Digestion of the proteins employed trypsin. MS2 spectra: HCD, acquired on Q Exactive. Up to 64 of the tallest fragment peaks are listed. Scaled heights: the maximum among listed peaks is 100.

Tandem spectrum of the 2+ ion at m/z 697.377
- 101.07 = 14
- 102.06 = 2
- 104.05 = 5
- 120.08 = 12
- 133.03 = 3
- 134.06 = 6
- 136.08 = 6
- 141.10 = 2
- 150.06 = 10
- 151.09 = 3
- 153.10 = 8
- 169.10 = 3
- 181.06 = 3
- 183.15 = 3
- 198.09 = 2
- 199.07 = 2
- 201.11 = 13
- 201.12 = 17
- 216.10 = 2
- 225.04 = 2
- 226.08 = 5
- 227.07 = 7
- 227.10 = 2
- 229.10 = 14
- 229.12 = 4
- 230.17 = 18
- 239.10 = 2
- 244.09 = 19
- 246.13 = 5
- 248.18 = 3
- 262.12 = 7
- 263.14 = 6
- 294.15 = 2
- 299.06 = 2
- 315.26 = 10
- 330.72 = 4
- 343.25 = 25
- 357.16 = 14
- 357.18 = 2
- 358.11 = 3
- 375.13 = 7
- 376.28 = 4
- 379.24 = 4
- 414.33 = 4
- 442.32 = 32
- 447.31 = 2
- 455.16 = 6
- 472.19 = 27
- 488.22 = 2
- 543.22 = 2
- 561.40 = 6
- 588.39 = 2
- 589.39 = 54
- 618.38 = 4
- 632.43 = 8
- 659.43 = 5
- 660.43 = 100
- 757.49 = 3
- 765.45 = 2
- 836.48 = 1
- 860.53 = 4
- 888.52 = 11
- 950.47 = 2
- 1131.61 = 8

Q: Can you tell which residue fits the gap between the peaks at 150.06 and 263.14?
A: A difference of 113.08 is observed; it matches leucine or isoleucine (L/I), residue mass 113.08.

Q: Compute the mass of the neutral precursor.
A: Take the m/z, subtract 1.00728, multiply what remains by 2, and you get 1392.739 Da.

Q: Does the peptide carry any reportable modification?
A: Yes, modified as follows: a TMT 6/10/11-plex tag on the N-terminus.

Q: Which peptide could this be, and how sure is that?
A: [TMT6plex]-IVFAPMQDLM (99%)

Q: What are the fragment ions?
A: 101.07 = immonium Q | 104.05 = immonium M | 120.08 = immonium F | 141.10 = int. AP-CO | 150.06 = y(1) | 169.10 = int. AP | 201.11 = int. PM-CO | 201.12 = int. DL-CO | 216.10 = int. QD-CO | 229.10 = int. PM | 229.12 = int. DL | 230.17 = cleaved tag | 244.09 = int. QD | 263.14 = y(2) | 315.26 = a(1) | 343.25 = b(1) | 357.16 = int. PMQ | 357.18 = int. QDL | 375.13 = int. MQD | 414.33 = a(2) | 442.32 = b(2) | 472.19 = int. PMQD | 488.22 = y(4)-H2O | 561.40 = a(3) | 589.39 = b(3) | 632.43 = a(4) | 660.43 = b(4) | 757.49 = b(5) | 860.53 = a(6) | 888.52 = b(6) | 1131.61 = b(8)

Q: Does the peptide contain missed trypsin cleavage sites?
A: No.

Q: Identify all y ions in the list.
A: y1 and y2.

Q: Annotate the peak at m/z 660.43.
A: Peak m/z 660.43 -> b(4): the first 4 residues (IVFA), charge 1+.